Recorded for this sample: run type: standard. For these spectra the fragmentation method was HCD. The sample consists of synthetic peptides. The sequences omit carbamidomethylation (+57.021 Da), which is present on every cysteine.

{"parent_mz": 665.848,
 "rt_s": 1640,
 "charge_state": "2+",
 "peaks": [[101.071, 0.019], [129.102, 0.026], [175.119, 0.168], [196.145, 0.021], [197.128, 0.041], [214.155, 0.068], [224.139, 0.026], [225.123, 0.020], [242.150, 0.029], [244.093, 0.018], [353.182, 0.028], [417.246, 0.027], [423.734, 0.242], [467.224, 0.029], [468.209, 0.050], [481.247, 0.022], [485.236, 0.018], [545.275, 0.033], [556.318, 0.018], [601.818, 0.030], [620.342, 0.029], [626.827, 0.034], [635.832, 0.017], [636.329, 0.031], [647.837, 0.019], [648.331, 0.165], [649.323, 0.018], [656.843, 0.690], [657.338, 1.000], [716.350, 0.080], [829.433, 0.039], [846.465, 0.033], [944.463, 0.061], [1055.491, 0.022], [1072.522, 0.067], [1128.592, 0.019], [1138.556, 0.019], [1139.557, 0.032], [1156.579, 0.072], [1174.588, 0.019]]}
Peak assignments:
175.119  y_1 +R
417.246  y_3 +LE
846.465  y_6 +ICR
423.734  y_6^2
481.247  y_7^2 +D
545.275  y_8^2 +Q
601.818  y_9^2 +L
242.150  b_2 +QL
485.236  b_4 +QD
1156.579  b_9
556.318  y_4-17
716.350  y_5-17
829.433  y_6-17
944.463  y_7-17
1072.522  y_8-17
224.139  b_2-18
225.123  b_2-17
353.182  b_3-17
467.224  b_4-18
468.209  b_4-17
1139.557  b_9-17
101.071  a_1
214.155  a_2
656.843  parent-18^2
657.338  parent-17^2
244.093  int(QD)
Peptide: QLQDICRLER
Probability: 0.99
Alternatives: none
Mods: only the fixed ones | Monoisotopic mass: 1329.6823 Da | Matched intensity: 86% | Bond coverage: 6 of 9 | Measured neutral mass: 1329.681 Da